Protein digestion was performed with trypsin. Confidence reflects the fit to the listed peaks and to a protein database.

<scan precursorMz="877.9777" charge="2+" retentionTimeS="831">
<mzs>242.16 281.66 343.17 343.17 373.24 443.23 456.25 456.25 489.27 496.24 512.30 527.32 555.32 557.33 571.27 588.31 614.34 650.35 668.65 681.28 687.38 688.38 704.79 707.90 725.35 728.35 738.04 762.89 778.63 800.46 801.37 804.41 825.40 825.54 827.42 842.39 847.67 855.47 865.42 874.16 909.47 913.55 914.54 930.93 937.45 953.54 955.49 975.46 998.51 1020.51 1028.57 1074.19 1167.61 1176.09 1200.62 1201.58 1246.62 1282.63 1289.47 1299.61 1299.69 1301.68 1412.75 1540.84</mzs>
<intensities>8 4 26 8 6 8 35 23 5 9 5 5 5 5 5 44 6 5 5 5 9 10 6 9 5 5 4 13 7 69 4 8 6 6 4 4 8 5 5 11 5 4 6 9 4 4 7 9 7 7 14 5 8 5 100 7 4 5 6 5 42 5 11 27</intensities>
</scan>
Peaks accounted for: 588.31 is y5, 687.38 is y6, 800.46 is y7, 913.55 is y8, 1028.57 is y9, 1200.62 is y11, 1299.69 is y12, 650.35 is y12++, 1412.75 is y13, 1540.84 is y14, 343.17 is b3, 456.25 is b4, 555.32 is b5, 842.39 is b8, 955.49 is b9, 1167.61 is b11, 937.45 is b9-H2O, 527.32 is a5
Peptide call: DVQIVGDDLLVTNPTR (0.99)
PTMs: none | Error: +11.3 ppm | Share of listed intensity explained: 58% | Cleavages seen: 9 of 15 | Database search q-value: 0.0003 | Source protein: Enolase (ENO, A0A509AQ68) | Order not shown by the fragments: D1-V2, G6-D7, T12-R16